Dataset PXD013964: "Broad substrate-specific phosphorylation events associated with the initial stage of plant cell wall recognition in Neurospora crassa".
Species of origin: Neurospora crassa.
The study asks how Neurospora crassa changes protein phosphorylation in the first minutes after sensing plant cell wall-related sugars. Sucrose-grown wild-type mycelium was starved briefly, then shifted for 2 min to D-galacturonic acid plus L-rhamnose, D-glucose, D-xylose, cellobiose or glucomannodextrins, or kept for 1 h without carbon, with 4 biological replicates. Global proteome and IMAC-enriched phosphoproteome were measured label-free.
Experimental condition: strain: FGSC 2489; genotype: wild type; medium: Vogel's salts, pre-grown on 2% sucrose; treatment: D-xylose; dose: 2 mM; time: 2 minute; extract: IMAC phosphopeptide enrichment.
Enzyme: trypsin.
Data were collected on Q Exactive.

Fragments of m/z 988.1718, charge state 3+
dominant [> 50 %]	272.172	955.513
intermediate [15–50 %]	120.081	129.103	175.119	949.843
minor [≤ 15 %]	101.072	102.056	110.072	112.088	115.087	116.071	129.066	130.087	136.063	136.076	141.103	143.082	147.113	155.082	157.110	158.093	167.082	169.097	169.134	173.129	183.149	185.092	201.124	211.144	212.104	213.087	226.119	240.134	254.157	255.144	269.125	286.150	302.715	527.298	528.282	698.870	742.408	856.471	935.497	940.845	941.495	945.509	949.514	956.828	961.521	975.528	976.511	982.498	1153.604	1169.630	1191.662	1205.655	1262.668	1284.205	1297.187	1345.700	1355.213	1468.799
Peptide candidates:
#1 REIETLIQSLVGESRPVSVSTGANS[Phospho]PR | strong
Modifications: phosphorylation on S25; Elemental formula: C121H209N38O46P; Precursor mass error: +0.5 ppm; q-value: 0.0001; Organism: Neurospora crassa; Order not shown by the fragments: R1-E2, I3-E4, T5-L6, I7-E13, S14-R15, P16-A23
Ion assignments:
955.513,p-H3PO4+++
272.172,y_2
175.119,y_1
1297.187,b_25-H3PO4++
698.870,y_14-H3PO4++
856.471,b_15++
1153.604,y_12-H3PO4
112.088,Imm-R-NH3
201.124,int. SL
255.144,y_2-NH3
528.282,b_4
941.495,y_19-H3PO4++
982.498,p-NH3+++
157.110,y_1-H2O
173.129,int. SL-CO
1205.655,b_23++
1468.799,b_13
101.072,Imm-Q
1262.668,b_24++
742.408,b_6
102.056,Imm-E
286.150,b_2
158.093,y_1-NH3
1345.700,b_26-H3PO4++
269.125,b_2-NH3
129.066,int. GA